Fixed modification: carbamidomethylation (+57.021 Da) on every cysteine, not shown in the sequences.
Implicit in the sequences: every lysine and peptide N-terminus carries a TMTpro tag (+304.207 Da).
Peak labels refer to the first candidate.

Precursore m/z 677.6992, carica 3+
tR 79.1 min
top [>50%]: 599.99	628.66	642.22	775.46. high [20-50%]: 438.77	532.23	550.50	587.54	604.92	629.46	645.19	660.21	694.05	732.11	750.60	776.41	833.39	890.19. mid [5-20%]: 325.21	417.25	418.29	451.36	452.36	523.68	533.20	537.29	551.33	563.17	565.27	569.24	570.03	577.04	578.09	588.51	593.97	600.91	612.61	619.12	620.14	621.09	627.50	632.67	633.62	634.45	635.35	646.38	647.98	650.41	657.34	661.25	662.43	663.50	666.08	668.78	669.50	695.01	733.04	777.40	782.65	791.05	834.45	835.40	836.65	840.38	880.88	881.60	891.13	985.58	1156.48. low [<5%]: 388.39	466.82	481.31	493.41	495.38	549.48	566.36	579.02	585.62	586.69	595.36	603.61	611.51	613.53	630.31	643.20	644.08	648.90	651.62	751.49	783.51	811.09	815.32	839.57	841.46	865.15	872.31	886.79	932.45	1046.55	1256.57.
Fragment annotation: {"417.25": "y4", "532.23": "y5", "645.19": "y6", "776.41": "y7", "833.39": "y8", "932.45": "y9", "466.82": "y9 2+", "1046.55": "y10", "1256.57": "y12", "662.43": "b3", "775.46": "b4", "985.58": "b6", "550.50": "b7 2+", "599.99": "b8 2+", "694.05": "b10 2+", "750.60": "b11 2+", "634.45": "a3", "628.66": "b9 2+ or y12 2+", "533.20": "y5 isotope", "646.38": "y6 isotope", "663.50": "b3 isotope", "777.40": "y7 isotope", "834.45": "y8 isotope"}
Possible identities:
* EEVLPINVGMLN(deam)GGQR | 98%
PTMs: deamidation on N12; Molecular formula: C81[13C]7H148N22[15N]2O28S; Mass error: -1.6 ppm; Matched intensity: 40%; Bonds covered: 9 of 15; Protein: Triacylglycerol hydrolase DDHD2 (DDHD2, O94830); Location: 643-658; Protein's organism: Homo sapiens; Order taken from the database: E1-V3, P5-I6, G13-R16

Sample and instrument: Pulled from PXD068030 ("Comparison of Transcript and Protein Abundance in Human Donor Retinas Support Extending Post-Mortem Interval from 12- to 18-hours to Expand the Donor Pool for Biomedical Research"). The sample was taken from Homo sapiens. Sample conditions: material: retina (macular punch inferior to fovea); mixed in multiplex: post-mortem interval 12 h and 18 h, 7 donors; fraction: high pH fraction 23% acetonitrile. Proteolysis was carried out with trypsin. The mass spectrometer used was Orbitrap Eclipse, with CID as the fragmentation method. Fragments were measured at unit resolution, so match them within 0.5 m/z.